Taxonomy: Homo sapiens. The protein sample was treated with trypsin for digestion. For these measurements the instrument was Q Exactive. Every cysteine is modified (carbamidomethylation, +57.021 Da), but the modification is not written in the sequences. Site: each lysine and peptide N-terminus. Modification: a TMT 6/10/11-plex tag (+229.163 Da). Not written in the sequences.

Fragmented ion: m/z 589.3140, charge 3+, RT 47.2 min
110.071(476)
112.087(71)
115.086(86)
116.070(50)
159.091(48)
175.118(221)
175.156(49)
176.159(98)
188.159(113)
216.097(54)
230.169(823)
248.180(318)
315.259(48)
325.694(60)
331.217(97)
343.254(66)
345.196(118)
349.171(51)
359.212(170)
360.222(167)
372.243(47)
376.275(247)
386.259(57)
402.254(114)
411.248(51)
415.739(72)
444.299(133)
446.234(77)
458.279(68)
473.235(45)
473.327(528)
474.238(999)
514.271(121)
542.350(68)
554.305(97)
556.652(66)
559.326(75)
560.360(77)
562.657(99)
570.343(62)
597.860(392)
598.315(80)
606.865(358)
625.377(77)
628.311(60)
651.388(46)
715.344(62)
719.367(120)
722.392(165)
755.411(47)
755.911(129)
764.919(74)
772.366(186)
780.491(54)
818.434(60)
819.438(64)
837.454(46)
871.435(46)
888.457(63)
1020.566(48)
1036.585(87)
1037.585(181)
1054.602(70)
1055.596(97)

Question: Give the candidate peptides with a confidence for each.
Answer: EDPGSGVRVS(ph)PK
Conf.: 0.99

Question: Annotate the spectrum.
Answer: 112.087 (Imm-R-NH3), 230.169 (whole tag), 331.217 (a1), 359.212 (b1), 376.275 (y1), 473.327 (y2), 474.238 (b2), 514.271 (b8++), 542.350 (y3-H3PO4), 554.305 (int PGSGVR), 556.652 (prec-H3PO4+++), 597.860 (y10-H3PO4++), 598.315 (y9++), 628.311 (b4), 715.344 (b5), 772.366 (b6), 871.435 (b7)

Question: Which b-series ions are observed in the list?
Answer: b1, b2, b4, b5, b6, b7 and b8.

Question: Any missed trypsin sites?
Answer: 1 missed, following R8.

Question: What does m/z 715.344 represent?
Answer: That's b5 at m/z 715.344, in other words the first 5 residues (EDPGS), charge 1+.

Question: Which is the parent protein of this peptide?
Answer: Uncharacterized protein KIAA1671 (KIAA1671, Q9BY89), residues 1354 to 1365.